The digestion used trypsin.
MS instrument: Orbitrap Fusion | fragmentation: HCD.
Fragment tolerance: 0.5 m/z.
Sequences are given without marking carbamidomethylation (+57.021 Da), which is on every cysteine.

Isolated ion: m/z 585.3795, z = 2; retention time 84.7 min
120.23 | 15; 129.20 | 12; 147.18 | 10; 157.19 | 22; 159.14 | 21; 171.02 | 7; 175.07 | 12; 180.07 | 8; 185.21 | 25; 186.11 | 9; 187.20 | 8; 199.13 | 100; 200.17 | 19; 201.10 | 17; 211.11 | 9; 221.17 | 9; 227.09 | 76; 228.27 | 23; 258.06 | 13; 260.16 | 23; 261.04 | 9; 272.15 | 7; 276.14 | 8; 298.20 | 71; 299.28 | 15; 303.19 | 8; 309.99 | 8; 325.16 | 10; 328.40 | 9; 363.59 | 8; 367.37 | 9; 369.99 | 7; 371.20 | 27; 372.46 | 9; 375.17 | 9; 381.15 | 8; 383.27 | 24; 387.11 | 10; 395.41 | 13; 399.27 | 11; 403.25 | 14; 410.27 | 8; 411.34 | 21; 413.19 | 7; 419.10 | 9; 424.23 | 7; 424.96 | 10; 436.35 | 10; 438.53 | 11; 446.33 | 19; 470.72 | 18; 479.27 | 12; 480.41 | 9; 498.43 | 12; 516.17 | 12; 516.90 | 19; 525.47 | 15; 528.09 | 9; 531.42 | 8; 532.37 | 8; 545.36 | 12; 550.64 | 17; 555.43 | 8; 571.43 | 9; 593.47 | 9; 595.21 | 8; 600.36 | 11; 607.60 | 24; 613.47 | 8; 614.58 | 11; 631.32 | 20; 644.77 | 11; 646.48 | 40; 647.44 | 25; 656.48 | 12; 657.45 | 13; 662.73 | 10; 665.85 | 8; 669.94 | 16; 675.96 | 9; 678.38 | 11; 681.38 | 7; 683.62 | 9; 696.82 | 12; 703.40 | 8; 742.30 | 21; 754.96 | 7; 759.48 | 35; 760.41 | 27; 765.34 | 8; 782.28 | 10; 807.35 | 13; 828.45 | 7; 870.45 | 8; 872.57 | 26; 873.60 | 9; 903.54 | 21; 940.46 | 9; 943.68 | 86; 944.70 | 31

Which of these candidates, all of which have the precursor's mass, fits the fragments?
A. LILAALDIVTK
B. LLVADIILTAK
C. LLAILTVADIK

C - LLAILTVADIK. Compare the matched b and y ions: 6 for A, 5 for B and 13 for C.

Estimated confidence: 99%
Interpreted peaks: [(147.18, "y1"), (260.16, "y2"), (375.17, "y3"), (446.33, "y4"), (545.36, "y5"), (646.48, "y6"), (759.48, "y7"), (872.57, "y8"), (943.68, "y9"), (227.09, "b2"), (298.20, "b3"), (411.34, "b4"), (199.13, "a2"), (873.60, "y8 isotope"), (944.70, "y9 isotope")]